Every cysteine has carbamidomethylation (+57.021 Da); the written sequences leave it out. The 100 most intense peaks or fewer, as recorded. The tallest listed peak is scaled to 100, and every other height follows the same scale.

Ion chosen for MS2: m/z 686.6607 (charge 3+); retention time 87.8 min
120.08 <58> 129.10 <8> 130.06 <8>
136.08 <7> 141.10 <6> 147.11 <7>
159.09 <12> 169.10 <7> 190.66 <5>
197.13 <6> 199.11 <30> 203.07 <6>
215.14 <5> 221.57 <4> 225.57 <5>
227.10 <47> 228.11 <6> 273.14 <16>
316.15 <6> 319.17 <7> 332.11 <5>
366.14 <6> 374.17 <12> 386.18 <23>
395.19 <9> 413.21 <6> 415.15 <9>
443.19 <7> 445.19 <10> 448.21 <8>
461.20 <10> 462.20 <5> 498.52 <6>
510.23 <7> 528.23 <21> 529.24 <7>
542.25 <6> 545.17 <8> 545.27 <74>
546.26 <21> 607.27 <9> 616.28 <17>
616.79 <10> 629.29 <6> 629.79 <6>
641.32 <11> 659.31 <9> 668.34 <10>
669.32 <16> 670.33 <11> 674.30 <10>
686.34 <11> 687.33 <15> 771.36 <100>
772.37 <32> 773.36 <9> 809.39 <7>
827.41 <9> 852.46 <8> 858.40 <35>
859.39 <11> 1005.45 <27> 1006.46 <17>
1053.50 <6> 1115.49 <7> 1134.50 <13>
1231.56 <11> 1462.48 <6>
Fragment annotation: y3 +SGR (319.17), y4 +E (448.21), y5 +P (545.27), y5(2+) (273.14), y6 +E (674.30), y7 +P (771.36), y7(2+) (386.18), y8 +S (858.40), y9 +F (1005.45), y10 +E (1134.50), y11 +P (1231.56), y11(2+) (616.28), b3 +LSD (316.15), b4 +E (445.19), b6 +TL (659.31), b8 +PA (827.41), b10 +PE (1053.50), y11-18(2+) (607.27), b5-18 (528.23), b6-18 (641.32), b8-18 (809.39), int(PA-28) (141.10), int(PA) (169.10), int(TL-18) (197.13), int(PE-28) (199.11), int(SD) (203.07), int(TL) (215.14), int(PE) (227.10), int(PEF) (374.17), int(PAPE) (395.19), int(PEFS) (461.20), int(PAPEFS) (629.29), F immonium (120.08), int(PE) 13C (228.11), b5-18 13C (529.24), y11(2+) 13C (616.79), y7 13C (772.37), y7 13C2 (773.36)
Best hit: LSDETLPAPEFSPEPESGR
Chance of being right: 0.99
Runners-up: none found
Molecular formula: C89H136N22O34
Matched intensity: 73%
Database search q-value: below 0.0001
Protein: Alpha-1B-glycoprotein (A1BG, P04217)
Location: 301-319
Organism: Homo sapiens
Neutral mass: 2056.960 Da
Specificity: one end was not made by the enzyme
Residues the ladder does not order: L1-D3, T5-L6, P7-A8, S17-R19

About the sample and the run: Species: Homo sapiens. Sample details: material: L-PRF conditioned medium; extract: conditioned medium, 3 kDa ultrafiltration. Cleaved with trypsin. Instrument = LTQ Orbitrap Elite; fragmentation = HCD.